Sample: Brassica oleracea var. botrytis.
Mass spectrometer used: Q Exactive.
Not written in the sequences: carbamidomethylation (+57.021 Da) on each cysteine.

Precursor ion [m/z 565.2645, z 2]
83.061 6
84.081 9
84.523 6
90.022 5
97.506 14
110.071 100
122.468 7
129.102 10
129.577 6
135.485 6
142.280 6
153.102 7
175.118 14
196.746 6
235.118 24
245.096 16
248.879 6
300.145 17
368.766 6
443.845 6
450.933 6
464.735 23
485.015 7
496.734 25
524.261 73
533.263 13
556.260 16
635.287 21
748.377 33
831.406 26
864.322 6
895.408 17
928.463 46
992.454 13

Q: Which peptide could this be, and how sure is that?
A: HPM(+15.99)LSNQMR (0.99)

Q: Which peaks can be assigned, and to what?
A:
imm H 110.071
y1 175.118
b2 235.118
int(PM(+15.99)) 245.096
y8-64^2 464.735
y8^2 496.734
parent-64^2 533.263
parent-18^2 556.260
y5 635.287
y6 748.377
y7-64 831.406
y7 895.408
y8-64 928.463
y8 992.454

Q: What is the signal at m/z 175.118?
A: mz=175.118; ion=y1; description=the last residue (R), charge 1+